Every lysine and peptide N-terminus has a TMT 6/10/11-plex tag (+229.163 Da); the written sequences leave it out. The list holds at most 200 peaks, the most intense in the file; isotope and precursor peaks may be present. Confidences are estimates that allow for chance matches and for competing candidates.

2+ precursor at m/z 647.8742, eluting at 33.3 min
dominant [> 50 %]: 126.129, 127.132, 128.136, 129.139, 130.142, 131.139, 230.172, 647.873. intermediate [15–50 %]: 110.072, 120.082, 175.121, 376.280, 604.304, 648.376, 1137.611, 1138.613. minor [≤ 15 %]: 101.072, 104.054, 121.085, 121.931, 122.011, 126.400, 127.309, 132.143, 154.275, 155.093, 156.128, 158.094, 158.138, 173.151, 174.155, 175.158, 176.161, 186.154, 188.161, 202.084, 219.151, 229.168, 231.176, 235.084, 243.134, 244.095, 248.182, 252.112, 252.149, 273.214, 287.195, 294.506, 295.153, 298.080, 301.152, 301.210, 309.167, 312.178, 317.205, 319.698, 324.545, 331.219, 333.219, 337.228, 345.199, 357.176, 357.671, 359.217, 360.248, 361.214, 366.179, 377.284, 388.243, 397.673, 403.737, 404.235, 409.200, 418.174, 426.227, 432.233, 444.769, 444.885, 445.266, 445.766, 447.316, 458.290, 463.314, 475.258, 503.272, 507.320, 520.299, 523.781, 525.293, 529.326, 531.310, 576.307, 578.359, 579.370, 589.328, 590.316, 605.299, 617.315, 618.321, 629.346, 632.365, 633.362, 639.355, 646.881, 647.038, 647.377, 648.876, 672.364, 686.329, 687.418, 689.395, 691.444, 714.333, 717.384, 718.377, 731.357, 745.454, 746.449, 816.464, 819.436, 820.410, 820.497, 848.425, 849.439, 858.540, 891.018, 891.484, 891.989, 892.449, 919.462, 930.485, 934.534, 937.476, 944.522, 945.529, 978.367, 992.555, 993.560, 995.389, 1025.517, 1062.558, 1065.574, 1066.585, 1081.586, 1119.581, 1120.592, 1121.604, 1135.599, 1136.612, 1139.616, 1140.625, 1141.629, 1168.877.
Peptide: MNELMAK
P(correct): 99%
Lower-ranked matches: -
Mods: only the fixed ones | Calculated mass: 1293.7191 Da | Intensity explained: 69% | Bonds covered: 6 of 6 | Precursor neutral mass: 1293.734 Da | Residues the ladder does not order: none
Assignments: 104.054 is Imm-M, 126.129 is reporter, 127.132 is reporter, 128.136 is reporter, 129.139 is reporter, 130.142 is reporter, 131.139 is reporter, 132.143 is reporter isotope, 230.172 is whole tag, 231.176 is whole tag isotope, 333.219 is a1, 361.214 is b1, 376.280 is y1, 377.284 is y1 isotope, 447.316 is y2, 475.258 is b2, 576.307 is a3, 578.359 is y3, 604.304 is b3, 639.355 is p-NH3++, 647.873 is p++, 648.376 is p++ isotope, 648.876 is p++ 2nd isotope, 689.395 is a4, 691.444 is y4, 717.384 is b4, 820.497 is y5, 848.425 is b5, 919.462 is b6, 934.534 is y6

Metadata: Protease: trypsin. Precursors were fragmented using HCD.